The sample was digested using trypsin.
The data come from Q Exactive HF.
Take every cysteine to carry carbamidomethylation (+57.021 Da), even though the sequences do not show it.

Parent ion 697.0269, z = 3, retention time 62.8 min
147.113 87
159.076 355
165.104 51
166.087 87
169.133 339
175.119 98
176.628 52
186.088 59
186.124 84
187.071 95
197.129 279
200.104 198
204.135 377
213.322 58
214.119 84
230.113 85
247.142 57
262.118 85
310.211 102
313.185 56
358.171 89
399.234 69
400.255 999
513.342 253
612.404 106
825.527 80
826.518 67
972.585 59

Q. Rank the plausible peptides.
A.
* SAAQQSSGSGQQFNVVLPVGK (prob. 0.99)

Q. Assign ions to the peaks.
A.
  147.113 y1
  159.076 b2
  169.133 internal PV-CO
  186.088 internal GQ
  186.124 y2-H2O
  197.129 internal PV
  200.104 internal AQ
  204.135 y2
  214.119 internal NV
  230.113 b3
  262.118 internal FN
  310.211 internal VLP
  313.185 internal NVV
  358.171 b4
  400.255 y4
  513.342 y5
  612.404 y6
  825.527 y8
  972.585 y9

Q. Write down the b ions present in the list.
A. b2, b3 and b4.